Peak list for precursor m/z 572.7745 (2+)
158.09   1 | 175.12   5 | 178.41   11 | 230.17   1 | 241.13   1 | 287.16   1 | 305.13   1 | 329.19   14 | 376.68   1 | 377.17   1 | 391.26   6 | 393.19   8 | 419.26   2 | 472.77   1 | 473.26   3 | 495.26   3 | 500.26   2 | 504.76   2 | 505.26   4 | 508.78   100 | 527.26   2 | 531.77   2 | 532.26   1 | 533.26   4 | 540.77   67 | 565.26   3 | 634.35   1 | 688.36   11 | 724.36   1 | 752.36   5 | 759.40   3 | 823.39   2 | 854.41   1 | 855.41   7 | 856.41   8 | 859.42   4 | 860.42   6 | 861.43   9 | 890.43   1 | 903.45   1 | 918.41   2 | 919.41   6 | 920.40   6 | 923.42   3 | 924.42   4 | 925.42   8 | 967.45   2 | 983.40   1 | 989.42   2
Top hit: [TMTpro]-NM[Oxidation]ADAM[Oxidation]R
Assignment confidence: 0.90
Runners-up: none found
Modifications: a TMTpro tag on the N-terminus, oxidation on M2 and oxidation on M6; Calculated monoisotopic mass: 1143.5337 Da; Precursor error: +0.6 ppm; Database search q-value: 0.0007; Protein match: ATP-citrate synthase (ACLY, P53396); Taxon: Homo sapiens
Explained peaks: 158.09 [y1-NH3], 175.12 [y1], 305.13 [y2-NH3], 329.19 [y3-CH4SO], 391.26 [a1], 393.19 [y3], 419.26 [b1], 540.77 [parent-CH4SO 2+], 688.36 [b4-CH4SO], 724.36 [a4], 752.36 [b4], 759.40 [b5-CH4SO], 823.39 [b5]

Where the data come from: This sample is of Homo sapiens origin. Conditions of this sample: strain: HCT116; material: cell lysate; extract: soluble fraction after 48-58 °C heat gradient; multiplexed treatments: water control, O-acetyl-ADP-ribose, ADP-ribose, nicotinamide, NAD, AMP (1 mM each). Proteins were digested with trypsin. Instrument used: Orbitrap Fusion Lumos. Fragmentation used: HCD.